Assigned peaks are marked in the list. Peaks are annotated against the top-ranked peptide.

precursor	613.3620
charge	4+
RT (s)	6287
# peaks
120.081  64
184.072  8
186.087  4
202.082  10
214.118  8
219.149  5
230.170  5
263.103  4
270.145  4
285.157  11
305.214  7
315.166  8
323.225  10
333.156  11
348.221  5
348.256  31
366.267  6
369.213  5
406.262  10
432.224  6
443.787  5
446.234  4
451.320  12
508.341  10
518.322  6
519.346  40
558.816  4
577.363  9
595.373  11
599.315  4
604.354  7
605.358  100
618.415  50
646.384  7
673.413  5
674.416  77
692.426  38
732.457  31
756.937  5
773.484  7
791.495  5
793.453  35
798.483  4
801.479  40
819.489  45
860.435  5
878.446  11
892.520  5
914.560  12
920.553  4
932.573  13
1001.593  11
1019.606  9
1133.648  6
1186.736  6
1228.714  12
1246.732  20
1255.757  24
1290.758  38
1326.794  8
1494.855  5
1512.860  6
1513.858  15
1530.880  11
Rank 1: none found
Precursor neutral mass: 2449.419 Da

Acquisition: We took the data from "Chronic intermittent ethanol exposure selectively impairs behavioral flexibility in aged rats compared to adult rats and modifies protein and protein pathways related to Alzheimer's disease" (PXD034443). Origin (species): Rattus norvegicus. Experimental condition: material: hippocampus; time: aged (70 weeks old at start); tmt mix: ethanol gavage and water gavage rats; fraction: 14. Digestion of the proteins employed trypsin. Mass spectrometer: Q Exactive HF.